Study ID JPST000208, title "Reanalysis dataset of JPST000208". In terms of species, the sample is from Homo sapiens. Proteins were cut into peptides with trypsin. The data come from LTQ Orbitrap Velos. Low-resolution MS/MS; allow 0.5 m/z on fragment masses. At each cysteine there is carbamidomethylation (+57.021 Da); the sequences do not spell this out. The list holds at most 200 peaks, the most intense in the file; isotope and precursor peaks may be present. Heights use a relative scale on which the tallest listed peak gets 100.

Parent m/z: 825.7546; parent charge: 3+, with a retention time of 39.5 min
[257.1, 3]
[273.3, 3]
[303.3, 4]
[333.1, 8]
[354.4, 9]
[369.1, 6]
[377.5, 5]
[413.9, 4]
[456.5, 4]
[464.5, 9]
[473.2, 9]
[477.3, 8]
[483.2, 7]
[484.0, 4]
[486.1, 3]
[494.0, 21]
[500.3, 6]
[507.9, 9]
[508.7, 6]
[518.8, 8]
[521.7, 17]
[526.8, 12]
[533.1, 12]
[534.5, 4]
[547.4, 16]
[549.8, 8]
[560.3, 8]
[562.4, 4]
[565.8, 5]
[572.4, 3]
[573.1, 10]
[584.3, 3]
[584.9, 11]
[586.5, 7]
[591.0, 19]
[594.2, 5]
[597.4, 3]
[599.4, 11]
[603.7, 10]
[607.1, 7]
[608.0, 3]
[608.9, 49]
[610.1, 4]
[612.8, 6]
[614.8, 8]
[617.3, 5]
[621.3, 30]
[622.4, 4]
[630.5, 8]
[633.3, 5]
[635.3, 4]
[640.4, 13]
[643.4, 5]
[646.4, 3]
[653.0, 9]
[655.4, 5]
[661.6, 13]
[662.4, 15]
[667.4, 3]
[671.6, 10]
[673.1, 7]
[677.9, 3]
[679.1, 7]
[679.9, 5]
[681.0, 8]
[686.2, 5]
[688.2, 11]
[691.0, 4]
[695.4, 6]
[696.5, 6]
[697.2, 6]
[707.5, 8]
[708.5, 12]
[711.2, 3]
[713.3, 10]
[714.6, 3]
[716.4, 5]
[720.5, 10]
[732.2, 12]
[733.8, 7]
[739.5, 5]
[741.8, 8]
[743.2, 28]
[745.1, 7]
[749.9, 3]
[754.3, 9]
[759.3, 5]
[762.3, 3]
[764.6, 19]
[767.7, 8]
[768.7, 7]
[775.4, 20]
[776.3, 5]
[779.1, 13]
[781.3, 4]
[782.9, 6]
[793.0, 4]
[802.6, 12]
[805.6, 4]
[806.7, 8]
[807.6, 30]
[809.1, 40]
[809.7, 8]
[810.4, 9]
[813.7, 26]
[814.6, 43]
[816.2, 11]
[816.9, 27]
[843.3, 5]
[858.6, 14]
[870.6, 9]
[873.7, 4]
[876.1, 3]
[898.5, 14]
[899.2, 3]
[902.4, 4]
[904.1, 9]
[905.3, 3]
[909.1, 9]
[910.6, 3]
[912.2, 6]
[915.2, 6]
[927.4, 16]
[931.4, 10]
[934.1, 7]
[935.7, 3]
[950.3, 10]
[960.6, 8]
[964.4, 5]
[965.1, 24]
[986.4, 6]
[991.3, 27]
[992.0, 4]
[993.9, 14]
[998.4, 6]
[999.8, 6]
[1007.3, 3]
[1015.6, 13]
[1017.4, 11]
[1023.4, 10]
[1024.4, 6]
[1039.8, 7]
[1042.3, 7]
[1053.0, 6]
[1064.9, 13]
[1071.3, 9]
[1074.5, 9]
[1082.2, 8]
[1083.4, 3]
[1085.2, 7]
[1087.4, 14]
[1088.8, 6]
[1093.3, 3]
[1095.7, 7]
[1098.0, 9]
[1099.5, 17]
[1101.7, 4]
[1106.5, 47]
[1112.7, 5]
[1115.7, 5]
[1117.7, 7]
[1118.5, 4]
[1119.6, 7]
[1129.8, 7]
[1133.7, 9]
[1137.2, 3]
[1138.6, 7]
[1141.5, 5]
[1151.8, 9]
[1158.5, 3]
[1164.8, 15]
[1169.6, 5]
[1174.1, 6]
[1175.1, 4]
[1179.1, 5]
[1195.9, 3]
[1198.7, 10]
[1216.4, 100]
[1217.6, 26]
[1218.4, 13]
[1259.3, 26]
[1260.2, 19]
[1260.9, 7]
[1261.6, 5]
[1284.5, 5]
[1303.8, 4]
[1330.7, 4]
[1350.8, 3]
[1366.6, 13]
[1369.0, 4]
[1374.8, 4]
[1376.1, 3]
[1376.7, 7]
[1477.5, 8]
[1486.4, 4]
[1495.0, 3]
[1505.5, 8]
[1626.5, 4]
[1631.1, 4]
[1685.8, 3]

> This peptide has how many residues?
23 residues long.

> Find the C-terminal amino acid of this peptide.
It is lysine (K).

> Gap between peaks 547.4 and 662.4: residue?
The match is aspartate (D): gap 115.0, residue mass 115.0.

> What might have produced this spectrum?
KDKGGINLTATCPQSELDAETVK, 99%

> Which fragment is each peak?
464.5 is b9²⁺, 547.4 is y5, 560.3 is y10²⁺, 608.9 is y11²⁺, 621.3 is b12-H2O²⁺, 662.4 is y6, 713.3 is b7, 743.2 is b14²⁺, 775.4 is y7, 776.3 is y7 13C, 898.5 is b17-H2O²⁺, 927.4 is b9, 965.1 is b18²⁺, 991.3 is y9, 998.4 is b10, 1064.9 is b20²⁺, 1099.5 is b11, 1106.5 is b21-H2O²⁺, 1164.8 is b22²⁺ or y22-H2O²⁺, 1216.4 is y11, 1217.6 is y11 13C, 1477.5 is y13

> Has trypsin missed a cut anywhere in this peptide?
The number of missed sites is 2: after K1 and K3.

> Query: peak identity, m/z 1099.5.
Ion: b11. m/z: 1099.5. Corresponds to the first 11 residues (KDKGGINLTAT), charge 1+.